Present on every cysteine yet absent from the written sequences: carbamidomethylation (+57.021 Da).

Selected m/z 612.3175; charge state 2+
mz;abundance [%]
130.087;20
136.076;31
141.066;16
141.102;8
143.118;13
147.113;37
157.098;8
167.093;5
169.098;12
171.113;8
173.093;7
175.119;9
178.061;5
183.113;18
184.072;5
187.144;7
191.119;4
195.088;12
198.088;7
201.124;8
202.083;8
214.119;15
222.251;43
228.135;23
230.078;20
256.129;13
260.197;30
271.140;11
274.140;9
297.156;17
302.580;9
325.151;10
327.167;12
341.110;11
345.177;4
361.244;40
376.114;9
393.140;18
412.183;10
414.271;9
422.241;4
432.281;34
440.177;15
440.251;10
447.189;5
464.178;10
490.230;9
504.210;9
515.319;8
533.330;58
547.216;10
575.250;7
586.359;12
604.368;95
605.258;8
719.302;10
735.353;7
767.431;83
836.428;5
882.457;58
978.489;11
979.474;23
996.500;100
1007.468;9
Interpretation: AGVNDYATATLK 99%
Modifications: none; Formula: C53H86N14O19; Theoretical neutral mass: 1222.6194 Da; Mass error: +0.9 ppm; Intensity explained: 71%; Bond coverage: 9 of 11; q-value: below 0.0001; Species: Cajanus cajan; Observed mass: 1222.620 Da
Fragment annotation:
147.11 → y1
260.20 → y2
361.24 → y3
432.28 → y4
533.33 → y5
604.37 → y6
767.43 → y7
882.46 → y8
996.50 → y9
228.14 → b3
130.09 → y1-17
414.27 → y4-18
515.32 → y5-18
586.36 → y6-18
978.49 → y9-18
979.47 → y9-17
325.15 → b4-17
440.18 → b5-17
157.10 → int GV
173.09 → int AT
202.08 → int ND-28
214.12 → int VN
230.08 → int ND
256.13 → int TAT-18
271.14 → int GVN
274.14 → int TAT
345.18 → int ATAT
393.14 → int NDY
464.18 → int NDYA
136.08 → imm(Y)

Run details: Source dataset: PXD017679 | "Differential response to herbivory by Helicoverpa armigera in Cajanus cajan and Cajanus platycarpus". Origin (species): Cajanus cajan. Proteolysis: trypsin. Spectra were acquired on Q Exactive HF.